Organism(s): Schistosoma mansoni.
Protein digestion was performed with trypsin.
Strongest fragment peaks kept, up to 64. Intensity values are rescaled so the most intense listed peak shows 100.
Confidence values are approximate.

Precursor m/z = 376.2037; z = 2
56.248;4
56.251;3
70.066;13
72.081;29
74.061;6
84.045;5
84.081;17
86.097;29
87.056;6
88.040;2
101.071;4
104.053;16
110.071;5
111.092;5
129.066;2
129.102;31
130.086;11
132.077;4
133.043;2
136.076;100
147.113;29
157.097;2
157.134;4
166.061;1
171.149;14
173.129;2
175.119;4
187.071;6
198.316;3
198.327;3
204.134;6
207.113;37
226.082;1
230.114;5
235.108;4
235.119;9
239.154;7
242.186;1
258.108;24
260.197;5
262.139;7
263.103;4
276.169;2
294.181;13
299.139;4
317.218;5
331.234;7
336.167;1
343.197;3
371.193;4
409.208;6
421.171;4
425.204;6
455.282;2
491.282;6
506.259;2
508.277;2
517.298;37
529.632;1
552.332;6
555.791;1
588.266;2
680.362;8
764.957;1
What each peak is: 147.113 is y1; 260.197 is y2; 331.234 is y3; 517.298 is y5; 680.362 is y6; 235.108 is b2; 421.171 is b4; 129.102 is y1-H2O; 130.086 is y1-NH3; 242.186 is y2-H2O; 207.113 is a2; 187.071 is int. GE; 258.108 is int. GEA; 371.193 is int. GEAI; 84.045 is imm. E-H2O; 84.081 is imm. K-NH3; 86.097 is imm. L/I; 136.076 is imm. Y
Best hit: AYGEAIK
Match probability: 98%
Chemical formula: C34H54N8O11
Calculated mass: 750.3912 Da
Precursor error: +2.2 ppm
Explained intensity: 60%
Backbone bonds with an ion: 5 of 6
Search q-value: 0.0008
From protein: Guanine nucleotide-binding protein subunit alpha (G4V734)